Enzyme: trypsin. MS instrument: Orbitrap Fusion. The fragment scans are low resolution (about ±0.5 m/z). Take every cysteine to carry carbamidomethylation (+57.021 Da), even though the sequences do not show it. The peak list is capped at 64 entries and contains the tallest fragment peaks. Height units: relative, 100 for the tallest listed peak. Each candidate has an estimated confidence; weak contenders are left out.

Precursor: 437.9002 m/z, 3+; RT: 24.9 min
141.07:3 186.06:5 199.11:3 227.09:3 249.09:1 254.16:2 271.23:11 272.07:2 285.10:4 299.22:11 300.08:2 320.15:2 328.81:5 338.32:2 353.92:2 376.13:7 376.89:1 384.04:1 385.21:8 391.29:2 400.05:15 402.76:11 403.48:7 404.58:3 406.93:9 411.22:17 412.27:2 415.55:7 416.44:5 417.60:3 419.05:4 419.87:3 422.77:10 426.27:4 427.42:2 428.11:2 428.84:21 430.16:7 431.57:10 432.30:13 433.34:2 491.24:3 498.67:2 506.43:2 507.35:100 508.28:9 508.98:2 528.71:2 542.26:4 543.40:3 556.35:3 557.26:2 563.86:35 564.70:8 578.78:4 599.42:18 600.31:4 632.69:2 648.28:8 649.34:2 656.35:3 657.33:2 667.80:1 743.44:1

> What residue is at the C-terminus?
The residue is arginine (R).

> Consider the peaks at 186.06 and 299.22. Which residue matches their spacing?
The residue matching the gap of 113.16 is leucine or isoleucine (L/I), residue mass 113.08.

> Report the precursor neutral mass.
From (m/z − 1.00728) × 3 we get 1310.679 Da.

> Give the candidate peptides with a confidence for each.
GGAIMIISHQER
Posterior probability: 0.99
Competing matches: -

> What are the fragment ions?
m/z 186.06: b3
m/z 271.23: a4
m/z 299.22: b4
m/z 385.21: y6++
m/z 400.05: y10+++
m/z 430.16: b5
m/z 432.30: y3
m/z 433.34: y3 M+1
m/z 507.35: y8++
m/z 563.86: y9++
m/z 599.42: y10++

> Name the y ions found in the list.
y3, y6, y8, y9 and y10.

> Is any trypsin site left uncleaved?
No, none.

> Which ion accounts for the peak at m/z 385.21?
m/z 385.21, ion y6++, the last 6 residues (ISHQER), charge 2+.